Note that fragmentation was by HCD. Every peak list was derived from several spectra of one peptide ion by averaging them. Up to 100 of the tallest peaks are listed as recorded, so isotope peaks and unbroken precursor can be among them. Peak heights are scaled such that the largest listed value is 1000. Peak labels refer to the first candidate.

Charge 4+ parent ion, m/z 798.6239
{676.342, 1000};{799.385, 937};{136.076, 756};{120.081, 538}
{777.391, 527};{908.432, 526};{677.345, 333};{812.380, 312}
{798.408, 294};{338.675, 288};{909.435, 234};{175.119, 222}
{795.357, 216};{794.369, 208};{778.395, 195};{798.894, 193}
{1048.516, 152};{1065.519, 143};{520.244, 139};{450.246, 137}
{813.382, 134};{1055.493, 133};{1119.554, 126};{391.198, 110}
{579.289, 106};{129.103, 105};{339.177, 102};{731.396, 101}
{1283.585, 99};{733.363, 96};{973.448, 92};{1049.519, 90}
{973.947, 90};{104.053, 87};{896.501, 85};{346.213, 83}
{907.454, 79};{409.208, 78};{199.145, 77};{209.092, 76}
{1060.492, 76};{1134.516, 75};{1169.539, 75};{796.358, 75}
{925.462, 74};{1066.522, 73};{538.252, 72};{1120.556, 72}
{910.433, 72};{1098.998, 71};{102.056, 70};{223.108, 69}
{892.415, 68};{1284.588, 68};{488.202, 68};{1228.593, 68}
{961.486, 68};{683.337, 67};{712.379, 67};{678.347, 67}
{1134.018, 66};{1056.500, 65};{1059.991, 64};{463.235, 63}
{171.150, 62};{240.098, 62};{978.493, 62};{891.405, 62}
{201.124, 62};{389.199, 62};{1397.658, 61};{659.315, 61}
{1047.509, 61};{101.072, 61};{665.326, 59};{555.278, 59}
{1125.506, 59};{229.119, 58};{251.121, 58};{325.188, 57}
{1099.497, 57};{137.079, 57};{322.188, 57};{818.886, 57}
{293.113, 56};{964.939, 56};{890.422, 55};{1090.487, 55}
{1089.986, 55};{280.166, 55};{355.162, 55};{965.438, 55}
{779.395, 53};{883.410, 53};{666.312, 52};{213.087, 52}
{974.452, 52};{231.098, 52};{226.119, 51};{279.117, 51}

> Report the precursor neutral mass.
(m/z − 1.00728) × 4 = 3190.466 Da.

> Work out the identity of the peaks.
y1 at 175.119; y2 at 322.188; y3 at 450.246; y4 at 579.289; y5 at 676.342; y5²⁺ at 338.675; y6 at 777.391; y6²⁺ at 389.199; y7 at 908.432; y8 at 1055.493; y9 at 1169.539; y10 at 1283.585; y15²⁺ at 973.448; y18²⁺ at 1134.018; b2 at 226.119; b3 at 325.188; b5 at 555.278; b6 at 683.337; b7 at 812.380; b8 at 925.462; y5-NH3 at 659.315; y7-H2O at 890.422; y7-NH3 at 891.405; y13-NH3²⁺ at 818.886; y14-NH3²⁺ at 883.410; y15-NH3²⁺ at 964.939; y17-NH3²⁺ at 1089.986; y18-NH3²⁺ at 1125.506; b2-NH3 at 209.092; b4-NH3 at 409.208; b5-NH3 at 538.252; b6-H2O at 665.326; b6-NH3 at 666.312; b7-NH3 at 795.357; b8-H2O at 907.454; b9-H2O at 978.493; b10-H2O at 1065.519; b11-H2O at 1228.593; b18-H2O²⁺ at 1059.991; a1 at 101.072; precursor-NH3⁴⁺ at 794.369; int VT at 201.124; int TE-H2O at 213.087; int TE at 231.098; int FM-CO at 251.121; int FM at 279.117; int YE at 293.113; int PEQ at 355.162; int TEQE at 488.202; immonium E at 102.056; immonium M at 104.053; immonium F at 120.081; immonium Y at 136.076; immonium Y M+1 at 137.079; y5²⁺ M+1 at 339.177; y5 M+1 at 677.345; y5 M+2 at 678.347; y6 M+1 at 778.395; y6 M+2 at 779.395; b7-NH3 M+1 at 796.358; b7 M+1 at 813.382; y7-NH3 M+1 at 892.415; y7 M+1 at 909.435; y7 M+2 at 910.433; y15-NH3²⁺ M+1 at 965.438; y15²⁺ M+1 at 973.947; y15²⁺ M+2 at 974.452; y8 M+1 at 1056.500; b18-H2O²⁺ M+1 at 1060.492; b10-H2O M+1 at 1066.522; y17-NH3²⁺ M+1 at 1090.487; y18²⁺ M+1 at 1134.516; y10 M+1 at 1284.588

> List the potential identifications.
  QPVTEQEIASYYEQNKNNFMTPEQFR, 99%